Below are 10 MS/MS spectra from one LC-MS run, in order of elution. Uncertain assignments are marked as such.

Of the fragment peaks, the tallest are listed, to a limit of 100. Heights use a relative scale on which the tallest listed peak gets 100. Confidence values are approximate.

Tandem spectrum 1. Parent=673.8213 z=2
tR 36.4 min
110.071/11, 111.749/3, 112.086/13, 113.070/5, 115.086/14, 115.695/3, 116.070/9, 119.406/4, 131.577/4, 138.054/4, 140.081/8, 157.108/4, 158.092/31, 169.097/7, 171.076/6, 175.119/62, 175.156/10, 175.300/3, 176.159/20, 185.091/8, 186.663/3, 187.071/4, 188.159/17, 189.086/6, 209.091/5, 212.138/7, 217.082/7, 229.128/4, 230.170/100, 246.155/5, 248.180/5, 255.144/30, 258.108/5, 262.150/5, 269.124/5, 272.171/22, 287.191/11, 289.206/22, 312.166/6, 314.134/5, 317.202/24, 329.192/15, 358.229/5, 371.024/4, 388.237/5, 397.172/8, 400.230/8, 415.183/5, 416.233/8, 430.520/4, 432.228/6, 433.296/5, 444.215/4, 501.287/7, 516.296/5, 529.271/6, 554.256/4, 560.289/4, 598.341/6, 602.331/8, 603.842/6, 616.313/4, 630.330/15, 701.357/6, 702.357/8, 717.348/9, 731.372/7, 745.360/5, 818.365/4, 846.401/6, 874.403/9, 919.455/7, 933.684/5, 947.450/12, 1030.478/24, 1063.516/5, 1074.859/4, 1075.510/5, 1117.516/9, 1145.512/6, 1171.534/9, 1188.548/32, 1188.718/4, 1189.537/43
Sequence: [+229.1629]-SDQEEAEGPR, probability 85%
Peaks accounted for: 112.09 imm R-NH3, 157.11 y1-H2O, 158.09 y1-NH3, 175.12 y1, 230.17 cleaved tag, 255.14 y2-NH3, 258.11 internal AEG, 272.17 y2, 289.21 a1, 312.17 y3-NH3, 317.20 b1, 329.19 y3, 432.23 b2, 529.27 y5, 560.29 b3, 818.37 b5

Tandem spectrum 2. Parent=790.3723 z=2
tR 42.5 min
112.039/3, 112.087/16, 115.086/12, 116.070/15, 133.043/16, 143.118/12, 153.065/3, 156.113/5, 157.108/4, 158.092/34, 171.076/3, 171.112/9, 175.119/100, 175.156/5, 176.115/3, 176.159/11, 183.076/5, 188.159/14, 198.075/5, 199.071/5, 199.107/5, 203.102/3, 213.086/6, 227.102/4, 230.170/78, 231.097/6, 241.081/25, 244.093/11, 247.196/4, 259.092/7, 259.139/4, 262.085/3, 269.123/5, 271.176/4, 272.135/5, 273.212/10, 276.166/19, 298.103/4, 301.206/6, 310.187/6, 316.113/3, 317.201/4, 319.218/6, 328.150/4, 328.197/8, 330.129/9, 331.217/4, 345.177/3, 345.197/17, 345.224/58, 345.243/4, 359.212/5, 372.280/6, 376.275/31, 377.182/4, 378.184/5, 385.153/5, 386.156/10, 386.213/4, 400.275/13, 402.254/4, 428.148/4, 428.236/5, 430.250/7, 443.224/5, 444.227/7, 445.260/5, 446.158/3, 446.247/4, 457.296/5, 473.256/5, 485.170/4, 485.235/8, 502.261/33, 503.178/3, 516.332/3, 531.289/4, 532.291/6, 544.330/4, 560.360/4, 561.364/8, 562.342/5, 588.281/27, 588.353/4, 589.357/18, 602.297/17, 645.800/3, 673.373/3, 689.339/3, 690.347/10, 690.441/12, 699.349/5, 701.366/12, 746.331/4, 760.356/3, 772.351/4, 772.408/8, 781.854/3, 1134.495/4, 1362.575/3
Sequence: [+229.1629]-DQDLASC[+57.0215]DRDR, probability 70%
Peaks accounted for: 112.09 imm R-NH3, 133.04 imm C(cam), 157.11 y1-H2O, 158.09 y1-NH3, 175.12 y1, 230.17 cleaved tag, 272.14 y2-H2O, 317.20 a1, 345.20 b1, 428.24 y3-H2O, 445.26 a2, 446.25 y3, 473.26 b2, 588.28 b3, 645.80 b9 2+, 673.37 a4, 701.37 b4, 772.41 b5, 781.85 p-NH3 2+, 1134.50 b8

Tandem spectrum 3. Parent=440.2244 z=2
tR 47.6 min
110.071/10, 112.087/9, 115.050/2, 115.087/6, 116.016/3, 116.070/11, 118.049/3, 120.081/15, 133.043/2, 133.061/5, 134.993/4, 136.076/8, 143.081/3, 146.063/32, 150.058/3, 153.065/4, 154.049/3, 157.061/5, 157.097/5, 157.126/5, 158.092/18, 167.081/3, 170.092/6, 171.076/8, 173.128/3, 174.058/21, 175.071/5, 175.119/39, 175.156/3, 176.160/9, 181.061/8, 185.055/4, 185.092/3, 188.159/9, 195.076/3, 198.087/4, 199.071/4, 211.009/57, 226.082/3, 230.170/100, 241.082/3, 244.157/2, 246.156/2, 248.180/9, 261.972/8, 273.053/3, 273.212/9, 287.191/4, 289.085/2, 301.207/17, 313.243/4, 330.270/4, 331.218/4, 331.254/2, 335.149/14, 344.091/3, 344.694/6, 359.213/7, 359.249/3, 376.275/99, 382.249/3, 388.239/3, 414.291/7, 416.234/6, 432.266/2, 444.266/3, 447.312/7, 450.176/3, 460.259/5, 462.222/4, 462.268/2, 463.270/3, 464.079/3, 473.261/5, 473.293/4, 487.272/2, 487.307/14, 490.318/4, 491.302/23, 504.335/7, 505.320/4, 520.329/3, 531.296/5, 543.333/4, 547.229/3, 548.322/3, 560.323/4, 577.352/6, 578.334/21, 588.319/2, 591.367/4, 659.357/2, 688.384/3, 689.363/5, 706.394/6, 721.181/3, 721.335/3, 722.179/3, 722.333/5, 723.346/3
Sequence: unidentified

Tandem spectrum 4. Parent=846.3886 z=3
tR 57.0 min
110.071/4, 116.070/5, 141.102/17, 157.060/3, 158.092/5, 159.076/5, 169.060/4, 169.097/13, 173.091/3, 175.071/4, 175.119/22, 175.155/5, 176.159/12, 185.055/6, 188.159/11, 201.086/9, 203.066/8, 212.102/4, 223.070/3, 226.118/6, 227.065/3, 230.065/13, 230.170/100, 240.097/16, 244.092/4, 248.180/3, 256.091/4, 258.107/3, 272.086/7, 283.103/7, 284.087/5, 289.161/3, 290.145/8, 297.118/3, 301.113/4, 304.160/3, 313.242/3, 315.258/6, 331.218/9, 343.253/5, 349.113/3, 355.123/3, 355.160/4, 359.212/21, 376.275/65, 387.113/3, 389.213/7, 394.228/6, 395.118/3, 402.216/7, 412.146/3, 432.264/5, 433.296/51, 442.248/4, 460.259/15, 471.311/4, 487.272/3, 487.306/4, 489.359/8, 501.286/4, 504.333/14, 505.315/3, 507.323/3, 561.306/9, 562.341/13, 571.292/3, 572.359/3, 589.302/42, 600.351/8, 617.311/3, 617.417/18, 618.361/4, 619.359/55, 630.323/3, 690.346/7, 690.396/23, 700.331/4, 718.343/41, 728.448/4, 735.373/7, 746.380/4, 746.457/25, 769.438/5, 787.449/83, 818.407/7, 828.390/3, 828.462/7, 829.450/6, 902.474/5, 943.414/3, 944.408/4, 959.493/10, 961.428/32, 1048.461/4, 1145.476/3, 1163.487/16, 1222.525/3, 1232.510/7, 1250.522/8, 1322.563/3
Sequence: [+229.1629]-ETEEQDSDSAEQGDPAGEGK[+229.1629], probability 99%
Peaks accounted for: 141.10 internal PA-CO, 159.08 internal SA, 169.10 internal PA, 173.09 internal AE-CO, 175.07 internal DS-CO, 185.06 internal DS-H2O, 201.09 internal AE, 203.07 internal DS, 226.12 internal PAG, 230.17 cleaved tag, 240.10 internal EQ-H2O, 244.09 internal QD, 258.11 internal EQ, 301.11 internal QGD, 331.22 a1, 355.16 internal PAGE, 359.21 b1, 376.28 y1, 394.23 y6 2+, 432.26 a2, 433.30 y2, 442.25 b2-H2O, 460.26 b2, 561.31 a3, 562.34 y3, 571.29 b3-H2O, 589.30 b3, 619.36 y4, 690.35 a4, 690.40 y5, 700.33 b4-H2O, 718.34 b4, 769.44 y6-H2O, 787.45 y6, 828.39 b5-H2O, 902.47 y7, 943.41 b6-H2O, 944.41 b6-NH3, 959.49 y8, 961.43 b6, 1048.46 b7, 1145.48 b8-H2O, 1163.49 b8, 1222.53 a9, 1232.51 b9-H2O, 1250.52 b9

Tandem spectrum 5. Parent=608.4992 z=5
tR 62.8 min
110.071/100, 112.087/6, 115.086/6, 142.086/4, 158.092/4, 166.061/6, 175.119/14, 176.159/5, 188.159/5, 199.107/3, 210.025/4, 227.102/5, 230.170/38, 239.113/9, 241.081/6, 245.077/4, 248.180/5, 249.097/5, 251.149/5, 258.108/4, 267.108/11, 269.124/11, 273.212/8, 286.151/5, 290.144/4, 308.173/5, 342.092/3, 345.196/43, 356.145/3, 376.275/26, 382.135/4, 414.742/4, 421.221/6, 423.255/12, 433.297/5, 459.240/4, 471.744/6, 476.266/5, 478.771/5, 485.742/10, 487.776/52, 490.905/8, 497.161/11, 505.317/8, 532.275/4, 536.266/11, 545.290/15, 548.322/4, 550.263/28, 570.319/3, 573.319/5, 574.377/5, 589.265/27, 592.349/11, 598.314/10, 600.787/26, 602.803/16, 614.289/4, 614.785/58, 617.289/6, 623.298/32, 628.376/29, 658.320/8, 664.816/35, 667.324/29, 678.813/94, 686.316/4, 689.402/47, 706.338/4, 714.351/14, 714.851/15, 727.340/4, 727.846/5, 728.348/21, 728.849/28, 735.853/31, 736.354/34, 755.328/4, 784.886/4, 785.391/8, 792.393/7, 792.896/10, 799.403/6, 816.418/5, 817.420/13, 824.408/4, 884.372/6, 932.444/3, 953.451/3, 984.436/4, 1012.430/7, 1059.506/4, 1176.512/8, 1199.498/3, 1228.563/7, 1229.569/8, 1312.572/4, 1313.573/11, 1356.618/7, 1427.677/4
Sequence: unidentified

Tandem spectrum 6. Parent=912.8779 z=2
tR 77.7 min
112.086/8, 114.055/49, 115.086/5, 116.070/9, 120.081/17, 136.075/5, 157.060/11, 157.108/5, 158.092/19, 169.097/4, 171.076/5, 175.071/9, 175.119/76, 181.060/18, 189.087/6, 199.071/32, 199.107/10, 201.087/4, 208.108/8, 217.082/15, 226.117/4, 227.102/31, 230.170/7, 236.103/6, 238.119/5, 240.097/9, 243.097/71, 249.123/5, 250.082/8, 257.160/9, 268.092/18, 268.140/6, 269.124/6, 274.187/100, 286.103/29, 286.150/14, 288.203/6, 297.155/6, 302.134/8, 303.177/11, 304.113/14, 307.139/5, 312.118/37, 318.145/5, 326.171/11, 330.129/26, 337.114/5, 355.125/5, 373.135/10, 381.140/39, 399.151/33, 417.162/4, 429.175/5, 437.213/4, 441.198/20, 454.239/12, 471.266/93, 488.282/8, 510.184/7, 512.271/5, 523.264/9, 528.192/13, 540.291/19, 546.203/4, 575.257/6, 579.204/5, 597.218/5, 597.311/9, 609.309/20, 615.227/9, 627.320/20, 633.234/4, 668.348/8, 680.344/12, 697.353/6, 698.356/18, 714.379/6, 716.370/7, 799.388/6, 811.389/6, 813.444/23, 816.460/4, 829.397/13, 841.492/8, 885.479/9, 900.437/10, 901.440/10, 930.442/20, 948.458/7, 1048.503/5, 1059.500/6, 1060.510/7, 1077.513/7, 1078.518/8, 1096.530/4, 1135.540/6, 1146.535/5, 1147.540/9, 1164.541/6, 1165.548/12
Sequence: no reliable match

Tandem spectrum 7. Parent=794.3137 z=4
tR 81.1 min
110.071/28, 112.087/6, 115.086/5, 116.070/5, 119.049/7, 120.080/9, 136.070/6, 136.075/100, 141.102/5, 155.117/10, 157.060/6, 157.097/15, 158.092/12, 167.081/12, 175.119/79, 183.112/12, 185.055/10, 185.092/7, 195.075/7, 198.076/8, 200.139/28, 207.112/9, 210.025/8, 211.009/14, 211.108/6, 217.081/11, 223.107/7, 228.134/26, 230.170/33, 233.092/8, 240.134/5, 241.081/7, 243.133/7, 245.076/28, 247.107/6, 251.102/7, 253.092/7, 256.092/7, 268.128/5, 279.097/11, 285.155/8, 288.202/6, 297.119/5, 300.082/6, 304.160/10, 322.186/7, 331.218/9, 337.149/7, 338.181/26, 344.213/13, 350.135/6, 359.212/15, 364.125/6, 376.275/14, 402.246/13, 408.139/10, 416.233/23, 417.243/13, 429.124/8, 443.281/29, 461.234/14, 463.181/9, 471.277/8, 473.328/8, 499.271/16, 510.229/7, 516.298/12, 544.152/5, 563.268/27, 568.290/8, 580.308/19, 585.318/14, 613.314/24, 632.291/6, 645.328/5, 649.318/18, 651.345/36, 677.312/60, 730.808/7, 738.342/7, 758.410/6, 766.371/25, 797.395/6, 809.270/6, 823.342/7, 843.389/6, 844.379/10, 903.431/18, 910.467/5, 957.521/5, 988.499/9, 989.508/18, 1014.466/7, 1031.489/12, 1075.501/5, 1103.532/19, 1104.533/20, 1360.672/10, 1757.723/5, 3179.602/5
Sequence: [+229.1629]-EGM[+15.9949]NPSYDEYADS[+79.9663]DEDQHDAYLER, probability 85%; or [+229.1629]-EGM[+15.9949]NPS[+79.9663]YDEYADSDEDQHDAYLER, probability 10%
Too few site-determining ions to place the modification firmly.
Peaks accounted for under the best match: 110.07 imm H, 112.09 imm R-NH3, 136.08 imm Y, 158.09 y1-NH3, 175.12 y1, 230.17 cleaved tag, 304.16 y2, 331.22 a1, 350.14 internal YAD, 359.21 b1, 408.14 internal YDE, 416.23 b2, 417.24 y3, 463.18 internal PSYD, 499.27 b3-CH4SO, 563.27 b3, 580.31 y4, 613.31 b4-CH4SO, 649.32 a4, 651.35 y5, 677.31 b4, 766.37 y6, 797.40 b6-CH4SO, 823.34 y14-H3PO4 2+, 843.39 b6-H2O, 903.43 y7, 1014.47 y8-NH3, 1031.49 y8

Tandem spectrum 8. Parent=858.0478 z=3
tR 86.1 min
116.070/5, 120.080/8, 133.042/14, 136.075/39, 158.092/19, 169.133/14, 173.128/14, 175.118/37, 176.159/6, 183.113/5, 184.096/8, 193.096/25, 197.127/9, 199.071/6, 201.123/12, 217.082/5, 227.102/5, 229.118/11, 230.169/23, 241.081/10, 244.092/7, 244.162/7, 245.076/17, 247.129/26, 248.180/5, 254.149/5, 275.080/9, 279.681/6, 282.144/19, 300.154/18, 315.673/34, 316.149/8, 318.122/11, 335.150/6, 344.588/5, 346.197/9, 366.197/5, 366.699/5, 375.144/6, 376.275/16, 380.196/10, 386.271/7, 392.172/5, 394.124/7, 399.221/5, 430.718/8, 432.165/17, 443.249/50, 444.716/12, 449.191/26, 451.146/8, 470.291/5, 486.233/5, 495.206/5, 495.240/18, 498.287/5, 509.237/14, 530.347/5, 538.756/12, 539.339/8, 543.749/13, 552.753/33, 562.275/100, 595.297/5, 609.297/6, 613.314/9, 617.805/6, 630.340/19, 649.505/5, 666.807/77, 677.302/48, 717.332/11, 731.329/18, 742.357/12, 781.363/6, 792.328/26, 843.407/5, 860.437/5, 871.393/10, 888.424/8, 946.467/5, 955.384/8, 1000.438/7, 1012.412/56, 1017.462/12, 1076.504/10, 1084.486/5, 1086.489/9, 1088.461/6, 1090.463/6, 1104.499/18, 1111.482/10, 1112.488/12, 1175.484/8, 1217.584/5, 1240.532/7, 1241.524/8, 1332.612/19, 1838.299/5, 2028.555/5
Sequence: no peptide assigned

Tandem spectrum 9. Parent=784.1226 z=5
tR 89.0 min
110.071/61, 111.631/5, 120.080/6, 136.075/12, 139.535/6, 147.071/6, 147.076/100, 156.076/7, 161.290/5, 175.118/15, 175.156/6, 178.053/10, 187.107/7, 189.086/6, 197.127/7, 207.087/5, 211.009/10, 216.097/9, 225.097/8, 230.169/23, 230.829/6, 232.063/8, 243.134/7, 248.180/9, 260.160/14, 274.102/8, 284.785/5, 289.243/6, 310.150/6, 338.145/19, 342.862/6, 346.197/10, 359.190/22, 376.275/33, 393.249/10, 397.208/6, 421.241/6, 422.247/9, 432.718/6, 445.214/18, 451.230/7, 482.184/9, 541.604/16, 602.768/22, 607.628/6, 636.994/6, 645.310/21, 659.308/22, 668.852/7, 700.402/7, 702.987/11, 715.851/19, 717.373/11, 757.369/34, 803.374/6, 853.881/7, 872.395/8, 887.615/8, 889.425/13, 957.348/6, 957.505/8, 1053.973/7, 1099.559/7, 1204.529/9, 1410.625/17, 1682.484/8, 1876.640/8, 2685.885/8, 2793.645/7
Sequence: [+229.1629]-TRDDGDEEGLLT[+79.9663]HS[+79.9663]EEELEHSQDTDADDGALQ, probability 20%; or [+229.1629]-TRDDGDEEGLLT[+79.9663]HSEEELEHS[+79.9663]QDTDADDGALQ, probability 15%; or [+229.1629]-TRDDGDEEGLLT[+79.9663]HSEEELEHSQDT[+79.9663]DADDGALQ, probability 10%
Too few site-determining ions to place the modification firmly.
Peaks accounted for under the best match: 110.07 imm H, 147.08 y1, 207.09 internal HS-H2O, 216.10 internal SQ, 225.10 internal HS, 230.17 cleaved tag, 243.13 y2-NH3, 260.16 y2, 359.19 b4 2+, 445.21 b6 2+, 602.77 b9 2+, 659.31 b10 2+, 715.85 b11 2+, 717.37 b4, 757.37 b5-NH3, 872.40 b6-NH3, 889.43 b6, 1204.53 b9

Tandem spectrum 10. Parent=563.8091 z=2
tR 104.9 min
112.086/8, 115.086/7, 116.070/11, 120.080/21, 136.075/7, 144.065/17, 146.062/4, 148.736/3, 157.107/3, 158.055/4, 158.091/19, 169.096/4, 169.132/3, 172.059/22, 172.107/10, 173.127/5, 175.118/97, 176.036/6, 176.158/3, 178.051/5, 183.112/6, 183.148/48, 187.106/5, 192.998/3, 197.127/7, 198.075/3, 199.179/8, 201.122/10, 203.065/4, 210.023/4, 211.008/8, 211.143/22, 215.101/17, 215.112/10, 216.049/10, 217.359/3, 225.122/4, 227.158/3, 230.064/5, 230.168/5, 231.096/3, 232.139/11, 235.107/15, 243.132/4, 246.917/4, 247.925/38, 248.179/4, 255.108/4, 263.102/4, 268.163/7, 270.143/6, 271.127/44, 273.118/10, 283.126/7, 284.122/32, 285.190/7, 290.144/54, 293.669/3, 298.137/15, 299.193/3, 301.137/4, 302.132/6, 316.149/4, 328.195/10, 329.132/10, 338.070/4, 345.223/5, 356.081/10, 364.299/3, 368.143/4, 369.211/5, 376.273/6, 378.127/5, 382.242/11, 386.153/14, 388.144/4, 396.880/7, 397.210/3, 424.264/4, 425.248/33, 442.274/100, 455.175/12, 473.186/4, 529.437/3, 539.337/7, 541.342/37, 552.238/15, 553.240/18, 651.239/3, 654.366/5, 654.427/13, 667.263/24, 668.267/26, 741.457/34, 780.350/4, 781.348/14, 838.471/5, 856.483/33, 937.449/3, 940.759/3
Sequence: not identified

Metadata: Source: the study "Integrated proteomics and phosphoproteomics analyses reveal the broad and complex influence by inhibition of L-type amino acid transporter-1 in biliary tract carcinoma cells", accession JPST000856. The origin of the sample is Homo sapiens. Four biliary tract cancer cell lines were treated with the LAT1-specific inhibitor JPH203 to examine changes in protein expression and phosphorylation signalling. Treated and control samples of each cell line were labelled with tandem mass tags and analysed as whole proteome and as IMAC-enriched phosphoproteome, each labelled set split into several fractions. Experimental condition: strain: KKU-213; material: biliary tract cancer cells; extract: whole proteome. Peptides were produced with trypsin as the protease. Instrument: Q Exactive.